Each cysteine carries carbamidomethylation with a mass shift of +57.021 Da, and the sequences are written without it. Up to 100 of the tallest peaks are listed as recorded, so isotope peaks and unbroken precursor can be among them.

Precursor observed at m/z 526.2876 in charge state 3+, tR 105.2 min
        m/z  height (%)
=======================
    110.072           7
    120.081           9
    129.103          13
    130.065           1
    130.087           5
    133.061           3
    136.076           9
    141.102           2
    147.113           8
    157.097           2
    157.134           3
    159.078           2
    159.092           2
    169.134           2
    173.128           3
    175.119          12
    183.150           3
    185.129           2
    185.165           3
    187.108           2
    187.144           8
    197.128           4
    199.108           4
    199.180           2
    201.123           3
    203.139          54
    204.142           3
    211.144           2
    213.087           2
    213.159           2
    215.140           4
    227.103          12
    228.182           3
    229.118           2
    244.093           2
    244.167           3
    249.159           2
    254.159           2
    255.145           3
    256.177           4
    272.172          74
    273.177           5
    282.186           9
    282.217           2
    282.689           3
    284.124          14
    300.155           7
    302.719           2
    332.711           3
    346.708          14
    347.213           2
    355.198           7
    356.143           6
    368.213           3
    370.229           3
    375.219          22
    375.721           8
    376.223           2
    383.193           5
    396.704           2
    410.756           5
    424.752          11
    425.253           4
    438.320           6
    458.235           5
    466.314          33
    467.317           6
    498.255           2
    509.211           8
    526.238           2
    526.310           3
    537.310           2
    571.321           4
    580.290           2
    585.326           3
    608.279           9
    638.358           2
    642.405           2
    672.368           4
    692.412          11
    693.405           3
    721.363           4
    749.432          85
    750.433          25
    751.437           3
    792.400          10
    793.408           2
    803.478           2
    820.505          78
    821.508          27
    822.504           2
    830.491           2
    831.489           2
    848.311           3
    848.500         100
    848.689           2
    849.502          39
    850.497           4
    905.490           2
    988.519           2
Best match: DQQHVLALTIADPR [almost certain, 99%]
Calculated mass: 1575.8369 Da
Bonds covered: 10 of 13
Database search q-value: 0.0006
Protein match: Putative syntaxin-2 (syx-2, Q20574)
Protein's organism: Caenorhabditis elegans
Labelled peaks:
175.119,y1
272.172,y2
458.235,y4
571.321,y5
672.368,y6
244.093,b2
509.211,b4
608.279,b5
721.363,b6
792.400,b7
396.704,b7 2+
905.490,b8
254.159,y2-H2O
255.145,y2-NH3
988.519,b9-H2O
110.072,H immonium
273.177,y2 M+1
793.408,b7 M+1

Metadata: The study covers Caenorhabditis elegans and Homo sapiens. Peptides were produced with trypsin as the protease. Fragmentation was carried out by HCD, with Q Exactive HF as the instrument.